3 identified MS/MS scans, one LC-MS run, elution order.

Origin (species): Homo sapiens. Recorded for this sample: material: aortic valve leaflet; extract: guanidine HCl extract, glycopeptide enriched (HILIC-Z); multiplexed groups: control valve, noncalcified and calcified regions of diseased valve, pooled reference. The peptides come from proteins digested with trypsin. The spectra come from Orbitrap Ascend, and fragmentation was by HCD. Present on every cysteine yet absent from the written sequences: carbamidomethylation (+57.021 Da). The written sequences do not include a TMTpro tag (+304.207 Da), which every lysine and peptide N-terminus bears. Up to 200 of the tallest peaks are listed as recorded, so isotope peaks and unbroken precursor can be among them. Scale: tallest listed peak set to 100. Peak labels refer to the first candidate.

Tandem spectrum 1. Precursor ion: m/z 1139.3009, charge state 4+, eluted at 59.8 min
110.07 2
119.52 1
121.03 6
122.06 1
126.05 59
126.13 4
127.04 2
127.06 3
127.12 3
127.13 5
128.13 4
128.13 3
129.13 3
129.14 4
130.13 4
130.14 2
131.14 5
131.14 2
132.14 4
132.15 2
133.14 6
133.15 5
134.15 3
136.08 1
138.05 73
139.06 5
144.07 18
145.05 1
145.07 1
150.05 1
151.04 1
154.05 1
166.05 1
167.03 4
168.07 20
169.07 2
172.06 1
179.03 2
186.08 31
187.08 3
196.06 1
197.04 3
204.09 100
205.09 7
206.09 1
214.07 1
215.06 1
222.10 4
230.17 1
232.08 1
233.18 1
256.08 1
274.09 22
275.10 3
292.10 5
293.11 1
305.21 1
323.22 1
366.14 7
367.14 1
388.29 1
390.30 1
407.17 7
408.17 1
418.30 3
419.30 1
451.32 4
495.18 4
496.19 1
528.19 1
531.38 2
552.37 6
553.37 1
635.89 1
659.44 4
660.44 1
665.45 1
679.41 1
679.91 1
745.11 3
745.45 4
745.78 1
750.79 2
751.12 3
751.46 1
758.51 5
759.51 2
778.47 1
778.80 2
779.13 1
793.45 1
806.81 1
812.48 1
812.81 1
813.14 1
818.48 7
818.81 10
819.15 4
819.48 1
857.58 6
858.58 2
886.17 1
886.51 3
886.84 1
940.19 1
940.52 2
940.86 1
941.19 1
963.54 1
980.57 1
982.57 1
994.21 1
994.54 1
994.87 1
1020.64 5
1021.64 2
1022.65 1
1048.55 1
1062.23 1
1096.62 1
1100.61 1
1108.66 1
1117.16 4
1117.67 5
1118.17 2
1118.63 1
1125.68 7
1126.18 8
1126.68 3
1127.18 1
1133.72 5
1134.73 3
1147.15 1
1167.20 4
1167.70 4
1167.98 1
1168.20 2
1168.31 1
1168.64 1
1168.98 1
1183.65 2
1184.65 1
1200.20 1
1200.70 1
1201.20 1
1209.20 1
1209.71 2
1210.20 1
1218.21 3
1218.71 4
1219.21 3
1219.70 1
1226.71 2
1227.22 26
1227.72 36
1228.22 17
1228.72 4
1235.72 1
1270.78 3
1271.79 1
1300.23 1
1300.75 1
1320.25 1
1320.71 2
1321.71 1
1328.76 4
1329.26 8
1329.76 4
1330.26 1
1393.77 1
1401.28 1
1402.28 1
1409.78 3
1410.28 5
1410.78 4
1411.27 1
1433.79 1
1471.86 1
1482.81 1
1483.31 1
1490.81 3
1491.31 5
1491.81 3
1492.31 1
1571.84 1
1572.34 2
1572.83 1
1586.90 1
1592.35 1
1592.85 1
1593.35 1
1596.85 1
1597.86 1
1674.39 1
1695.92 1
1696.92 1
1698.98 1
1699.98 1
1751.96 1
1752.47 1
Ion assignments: 110.07 -> imm. H, 126.13 -> reporter, 127.12 -> reporter, 127.13 -> reporter, 128.13 -> reporter, 128.13 -> reporter, 129.13 -> reporter, 129.14 -> reporter, 130.13 -> reporter, 130.14 -> reporter, 131.14 -> reporter, 131.14 -> reporter, 132.14 -> reporter, 132.15 -> reporter, 133.14 -> reporter, 133.15 -> reporter, 134.15 -> reporter, 138.05 -> HexNAc fragment, 139.06 -> HexNAc fragment M+1, 144.07 -> HexNAc fragment, 145.07 -> HexNAc fragment M+1, 168.07 -> HexNAc-2H2O, 169.07 -> HexNAc-2H2O M+1, 186.08 -> HexNAc-H2O, 187.08 -> HexNAc-H2O M+1, 204.09 -> HexNAc, 205.09 -> HexNAc M+1, 206.09 -> HexNAc M+2, 274.09 -> NeuAc-H2O, 275.10 -> NeuAc-H2O M+1, 292.10 -> NeuAc, 293.11 -> NeuAc M+1, 305.21 -> whole tag, 366.14 -> HexHexNAc, 367.14 -> HexHexNAc M+1, 418.30 -> b1, 419.30 -> b1 M+1, 451.32 -> y1, 528.19 -> Hex2HexNAc, 531.38 -> b2, 552.37 -> y2, 553.37 -> y2 M+1, 635.89 -> b8(2+), 659.44 -> b3, 660.44 -> b3 M+1, 665.45 -> y3, 750.79 -> Y0(3+), 751.12 -> Y0(3+) M+1, 751.46 -> Y0(3+) M+2, 758.51 -> b4, 759.51 -> b4 M+1, 818.48 -> Y1(3+), 818.81 -> Y1(3+) M+1, 819.15 -> Y1(3+) M+2, 819.48 -> Y1(3+) M+3, 857.58 -> b5, 858.58 -> b5 M+1, 886.17 -> Y2(3+), 886.51 -> Y2(3+) M+1, 886.84 -> Y2(3+) M+2, 980.57 -> y6, 1020.64 -> b6, 1021.64 -> b6 M+1, 1022.65 -> b6 M+2, 1125.68 -> Y0(2+), 1126.18 -> Y0(2+) M+1, 1126.68 -> Y0(2+) M+2, 1127.18 -> Y0(2+) M+3, 1133.72 -> b7, 1134.73 -> b7 M+1, 1227.22 -> Y1(2+), 1227.72 -> Y1(2+) M+1, 1228.22 -> Y1(2+) M+2, 1228.72 -> Y1(2+) M+3, 1270.78 -> b8, 1271.79 -> b8 M+1, 1328.76 -> Y2(2+), 1329.26 -> Y2(2+) M+1, 1329.76 -> Y2(2+) M+2, 1330.26 -> Y2(2+) M+3, 1409.78 -> Y3(2+), 1410.28 -> Y3(2+) M+1, 1410.78 -> Y3(2+) M+2, 1490.81 -> Y4(2+), 1491.31 -> Y4(2+) M+1, 1491.81 -> Y4(2+) M+2, 1492.31 -> Y4(2+) M+3
Potential peptides:
1) LLQVVYLHSNNITK with an N-glycan of about 2304 Da, composition not settled | 90%

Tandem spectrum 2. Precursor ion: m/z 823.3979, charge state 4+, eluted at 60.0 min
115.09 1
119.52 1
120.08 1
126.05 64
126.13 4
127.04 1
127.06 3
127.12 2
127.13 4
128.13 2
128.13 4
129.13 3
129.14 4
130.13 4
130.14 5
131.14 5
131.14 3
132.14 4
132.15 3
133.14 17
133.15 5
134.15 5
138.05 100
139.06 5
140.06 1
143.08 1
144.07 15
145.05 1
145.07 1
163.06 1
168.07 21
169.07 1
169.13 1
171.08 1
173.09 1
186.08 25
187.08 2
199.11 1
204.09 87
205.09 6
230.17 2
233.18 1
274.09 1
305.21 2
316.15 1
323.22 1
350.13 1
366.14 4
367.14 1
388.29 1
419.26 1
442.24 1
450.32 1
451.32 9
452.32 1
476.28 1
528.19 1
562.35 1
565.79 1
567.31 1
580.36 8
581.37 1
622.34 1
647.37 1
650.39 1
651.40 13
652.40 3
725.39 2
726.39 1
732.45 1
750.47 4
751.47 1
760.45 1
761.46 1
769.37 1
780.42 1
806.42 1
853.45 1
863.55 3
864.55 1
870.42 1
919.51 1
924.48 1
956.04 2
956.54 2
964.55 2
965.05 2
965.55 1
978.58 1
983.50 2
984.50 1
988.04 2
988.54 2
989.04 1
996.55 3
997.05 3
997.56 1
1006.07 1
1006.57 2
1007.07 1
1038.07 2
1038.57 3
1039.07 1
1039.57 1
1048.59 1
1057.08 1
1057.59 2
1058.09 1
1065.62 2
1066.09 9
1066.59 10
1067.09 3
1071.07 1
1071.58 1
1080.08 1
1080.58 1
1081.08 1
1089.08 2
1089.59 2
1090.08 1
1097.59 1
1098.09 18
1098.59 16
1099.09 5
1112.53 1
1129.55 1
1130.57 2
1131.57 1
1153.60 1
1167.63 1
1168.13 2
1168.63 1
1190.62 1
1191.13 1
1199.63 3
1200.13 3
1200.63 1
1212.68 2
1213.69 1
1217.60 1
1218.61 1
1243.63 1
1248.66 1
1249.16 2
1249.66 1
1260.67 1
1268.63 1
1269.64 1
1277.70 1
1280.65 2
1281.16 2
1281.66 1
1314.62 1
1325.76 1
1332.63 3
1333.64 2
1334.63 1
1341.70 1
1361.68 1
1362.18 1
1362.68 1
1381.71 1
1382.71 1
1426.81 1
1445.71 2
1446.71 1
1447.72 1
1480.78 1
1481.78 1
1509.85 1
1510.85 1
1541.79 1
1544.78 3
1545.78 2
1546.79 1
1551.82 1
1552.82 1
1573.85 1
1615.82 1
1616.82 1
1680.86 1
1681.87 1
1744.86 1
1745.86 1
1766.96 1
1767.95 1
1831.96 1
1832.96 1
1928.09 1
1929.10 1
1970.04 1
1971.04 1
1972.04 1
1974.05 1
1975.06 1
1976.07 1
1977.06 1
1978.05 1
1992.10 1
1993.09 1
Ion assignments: 120.08 -> imm. F, 126.13 -> reporter, 127.12 -> reporter, 127.13 -> reporter, 128.13 -> reporter, 128.13 -> reporter, 129.13 -> reporter, 129.14 -> reporter, 130.13 -> reporter, 130.14 -> reporter, 131.14 -> reporter, 131.14 -> reporter, 132.14 -> reporter, 132.15 -> reporter, 133.14 -> reporter, 133.15 -> reporter, 134.15 -> reporter, 138.05 -> HexNAc fragment, 139.06 -> HexNAc fragment M+1, 144.07 -> HexNAc fragment, 145.07 -> HexNAc fragment M+1, 168.07 -> HexNAc-2H2O, 169.07 -> HexNAc-2H2O M+1, 186.08 -> HexNAc-H2O, 187.08 -> HexNAc-H2O M+1, 204.09 -> HexNAc, 205.09 -> HexNAc M+1, 305.21 -> whole tag, 316.15 -> int(SDL), 350.13 -> int(FSD), 366.14 -> HexHexNAc, 367.14 -> HexHexNAc M+1, 451.32 -> y1, 452.32 -> y1 M+1, 528.19 -> Hex2HexNAc, 562.35 -> y2-H2O, 580.36 -> y2, 581.37 -> y2 M+1, 651.40 -> y3, 652.40 -> y3 M+1, 732.45 -> y4-H2O, 750.47 -> y4, 751.47 -> y4 M+1, 863.55 -> y5, 864.55 -> y5 M+1, 978.58 -> y6, 996.55 -> Y0(2+), 997.05 -> Y0(2+) M+1, 997.56 -> Y0(2+) M+2, 1065.62 -> y7, 1098.09 -> Y1(2+), 1098.59 -> Y1(2+) M+1, 1099.09 -> Y1(2+) M+2, 1129.55 -> b7, 1199.63 -> Y2(2+), 1200.13 -> Y2(2+) M+1, 1200.63 -> Y2(2+) M+2, 1212.68 -> y8, 1213.69 -> y8 M+1, 1277.70 -> b9-CH4SO, 1280.65 -> Y3(2+), 1281.16 -> Y3(2+) M+1, 1281.66 -> Y3(2+) M+2, 1361.68 -> Y4(2+), 1362.18 -> Y4(2+) M+1, 1362.68 -> Y4(2+) M+2, 1509.85 -> y11-CH4SO, 1510.85 -> y11-CH4SO M+1, 1992.10 -> Y0, 1993.09 -> Y0 M+1
Potential peptides:
1) N(HexNAc4Hex3)M(ox)TLFSDLVAEK | 90%

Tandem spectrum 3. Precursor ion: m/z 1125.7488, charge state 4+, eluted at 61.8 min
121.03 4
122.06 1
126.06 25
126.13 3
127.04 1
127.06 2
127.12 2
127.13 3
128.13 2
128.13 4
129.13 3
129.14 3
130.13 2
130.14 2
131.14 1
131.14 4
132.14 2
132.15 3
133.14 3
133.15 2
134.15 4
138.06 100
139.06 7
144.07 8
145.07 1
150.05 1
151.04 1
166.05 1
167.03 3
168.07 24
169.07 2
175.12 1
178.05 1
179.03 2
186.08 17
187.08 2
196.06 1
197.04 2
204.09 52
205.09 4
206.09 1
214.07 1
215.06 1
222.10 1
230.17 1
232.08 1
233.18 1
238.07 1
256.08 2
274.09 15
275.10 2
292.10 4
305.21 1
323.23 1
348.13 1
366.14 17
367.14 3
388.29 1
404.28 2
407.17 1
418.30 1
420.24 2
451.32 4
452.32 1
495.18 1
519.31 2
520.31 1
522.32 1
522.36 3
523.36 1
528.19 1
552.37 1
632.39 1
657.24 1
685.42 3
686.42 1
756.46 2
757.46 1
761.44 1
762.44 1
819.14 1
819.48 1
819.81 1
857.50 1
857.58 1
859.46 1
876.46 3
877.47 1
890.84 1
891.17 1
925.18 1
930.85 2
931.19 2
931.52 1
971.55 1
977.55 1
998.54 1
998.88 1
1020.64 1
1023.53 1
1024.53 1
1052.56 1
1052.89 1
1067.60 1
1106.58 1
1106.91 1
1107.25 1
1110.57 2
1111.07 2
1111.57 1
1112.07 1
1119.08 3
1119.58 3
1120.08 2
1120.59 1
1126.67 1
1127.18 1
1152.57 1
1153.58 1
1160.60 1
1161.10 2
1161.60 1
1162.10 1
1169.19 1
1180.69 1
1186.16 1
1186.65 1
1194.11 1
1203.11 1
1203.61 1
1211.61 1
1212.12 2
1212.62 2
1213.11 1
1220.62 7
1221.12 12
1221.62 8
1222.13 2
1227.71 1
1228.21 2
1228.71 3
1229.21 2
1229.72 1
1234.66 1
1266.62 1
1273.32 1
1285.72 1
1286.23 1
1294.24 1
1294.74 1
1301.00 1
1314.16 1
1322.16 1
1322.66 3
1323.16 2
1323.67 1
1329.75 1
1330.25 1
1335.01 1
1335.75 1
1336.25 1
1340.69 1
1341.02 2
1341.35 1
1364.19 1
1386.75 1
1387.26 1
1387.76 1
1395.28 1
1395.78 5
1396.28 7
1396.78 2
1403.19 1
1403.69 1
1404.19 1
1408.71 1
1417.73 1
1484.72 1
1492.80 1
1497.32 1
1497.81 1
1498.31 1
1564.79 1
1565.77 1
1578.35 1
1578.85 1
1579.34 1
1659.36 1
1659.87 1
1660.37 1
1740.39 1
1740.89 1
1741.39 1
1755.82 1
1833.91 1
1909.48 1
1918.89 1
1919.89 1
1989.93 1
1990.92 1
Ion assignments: 126.13 -> reporter, 127.12 -> reporter, 127.13 -> reporter, 128.13 -> reporter, 128.13 -> reporter, 129.13 -> reporter, 129.14 -> reporter, 130.13 -> reporter, 130.14 -> reporter, 131.14 -> reporter, 131.14 -> reporter, 132.14 -> reporter, 132.15 -> reporter, 133.14 -> reporter, 133.15 -> reporter, 134.15 -> reporter, 138.06 -> HexNAc fragment, 139.06 -> HexNAc fragment M+1, 144.07 -> HexNAc fragment, 145.07 -> HexNAc fragment M+1, 168.07 -> HexNAc-2H2O, 169.07 -> HexNAc-2H2O M+1, 186.08 -> HexNAc-H2O, 187.08 -> HexNAc-H2O M+1, 204.09 -> HexNAc, 205.09 -> HexNAc M+1, 206.09 -> HexNAc M+2, 274.09 -> NeuAc-H2O, 275.10 -> NeuAc-H2O M+1, 292.10 -> NeuAc, 305.21 -> whole tag, 366.14 -> HexHexNAc, 367.14 -> HexHexNAc M+1, 404.28 -> b1, 451.32 -> y1, 452.32 -> y1 M+1, 519.31 -> b2, 520.31 -> b2 M+1, 522.36 -> y2, 523.36 -> y2 M+1, 528.19 -> Hex2HexNAc, 685.42 -> y3, 686.42 -> y3 M+1, 756.46 -> y4, 757.46 -> y4 M+1, 857.50 -> y5, 876.46 -> b5, 877.47 -> b5 M+1, 1119.08 -> Y0(2+), 1119.58 -> Y0(2+) M+1, 1120.08 -> Y0(2+) M+2, 1120.59 -> Y0(2+) M+3, 1152.57 -> b7, 1153.58 -> b7 M+1, 1220.62 -> Y1(2+), 1221.12 -> Y1(2+) M+1, 1221.62 -> Y1(2+) M+2, 1222.13 -> Y1(2+) M+3, 1322.16 -> Y2(2+), 1322.66 -> Y2(2+) M+1, 1323.16 -> Y2(2+) M+2, 1323.67 -> Y2(2+) M+3
Potential peptides:
1) VDLEDFENNTAYAK plus an N-glycan near 2263 Da; its composition is open | 90%